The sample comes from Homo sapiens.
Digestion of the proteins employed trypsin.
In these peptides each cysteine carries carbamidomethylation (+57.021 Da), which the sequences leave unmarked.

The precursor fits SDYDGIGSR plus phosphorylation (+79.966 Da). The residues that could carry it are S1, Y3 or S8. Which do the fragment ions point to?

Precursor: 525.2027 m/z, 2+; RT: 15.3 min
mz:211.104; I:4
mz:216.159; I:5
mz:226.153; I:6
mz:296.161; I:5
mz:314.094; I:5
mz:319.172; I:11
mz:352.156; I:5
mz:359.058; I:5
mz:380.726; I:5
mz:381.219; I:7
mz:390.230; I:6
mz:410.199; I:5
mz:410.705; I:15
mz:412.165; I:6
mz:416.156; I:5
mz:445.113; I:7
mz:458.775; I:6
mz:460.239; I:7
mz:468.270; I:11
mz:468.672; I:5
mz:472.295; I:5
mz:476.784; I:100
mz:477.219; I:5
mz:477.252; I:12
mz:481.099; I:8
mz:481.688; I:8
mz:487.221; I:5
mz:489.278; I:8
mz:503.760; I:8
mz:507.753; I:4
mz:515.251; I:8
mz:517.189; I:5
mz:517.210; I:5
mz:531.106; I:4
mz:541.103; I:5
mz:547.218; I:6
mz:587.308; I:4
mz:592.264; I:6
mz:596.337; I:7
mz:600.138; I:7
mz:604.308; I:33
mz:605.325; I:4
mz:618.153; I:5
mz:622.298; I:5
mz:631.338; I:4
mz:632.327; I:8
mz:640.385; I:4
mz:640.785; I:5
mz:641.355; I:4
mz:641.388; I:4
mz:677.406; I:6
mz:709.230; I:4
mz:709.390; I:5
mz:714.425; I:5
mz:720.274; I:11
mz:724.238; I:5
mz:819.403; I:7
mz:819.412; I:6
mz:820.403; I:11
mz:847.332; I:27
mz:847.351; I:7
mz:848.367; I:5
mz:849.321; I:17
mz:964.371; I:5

Ion(s) y8^2 at 481.688 and y7 at 847.332: match for Y3, no match for S1. Fits Y3, not S8: y3 at 319.172, y5 at 489.278 and y6 at 604.308. Modification site Y3, peptide SDY(ph)DGIGSR.

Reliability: 98%
Peaks accounted for:
y3 +GSR	319.172
y5 +GI	489.278
y6 +D	604.308
y7 +Y(ph)	847.332
y8^2 +D	481.688
b5	618.153
b5-H2O	600.138